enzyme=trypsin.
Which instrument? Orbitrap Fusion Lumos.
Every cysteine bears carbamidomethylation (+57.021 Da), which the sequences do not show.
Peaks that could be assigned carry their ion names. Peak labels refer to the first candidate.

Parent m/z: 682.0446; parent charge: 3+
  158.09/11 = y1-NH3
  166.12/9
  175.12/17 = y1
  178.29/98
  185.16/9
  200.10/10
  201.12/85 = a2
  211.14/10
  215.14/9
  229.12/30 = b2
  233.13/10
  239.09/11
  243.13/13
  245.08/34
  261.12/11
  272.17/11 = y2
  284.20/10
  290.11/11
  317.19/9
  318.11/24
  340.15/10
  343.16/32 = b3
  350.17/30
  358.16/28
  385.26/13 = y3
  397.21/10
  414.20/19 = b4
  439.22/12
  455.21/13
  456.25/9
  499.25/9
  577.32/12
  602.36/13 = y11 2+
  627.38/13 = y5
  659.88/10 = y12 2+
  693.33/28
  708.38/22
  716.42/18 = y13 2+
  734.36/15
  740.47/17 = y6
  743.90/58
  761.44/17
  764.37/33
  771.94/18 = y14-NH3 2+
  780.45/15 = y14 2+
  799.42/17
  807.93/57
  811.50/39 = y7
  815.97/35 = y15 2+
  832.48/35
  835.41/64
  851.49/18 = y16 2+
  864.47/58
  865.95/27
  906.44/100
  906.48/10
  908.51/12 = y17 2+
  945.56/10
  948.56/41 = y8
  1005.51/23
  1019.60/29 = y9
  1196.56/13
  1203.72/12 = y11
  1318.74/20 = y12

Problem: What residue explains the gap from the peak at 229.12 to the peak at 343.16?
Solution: The gap equals 114.04 and corresponds to asparagine (N), which has a residue mass of 114.04.

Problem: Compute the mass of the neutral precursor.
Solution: 2043.112 Da, obtained as 3 × (m/z − 1.00728).

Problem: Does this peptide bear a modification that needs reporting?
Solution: No, nothing to report.

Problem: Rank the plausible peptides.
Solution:
- DLNAAQLDALAHALLEIPR (firm)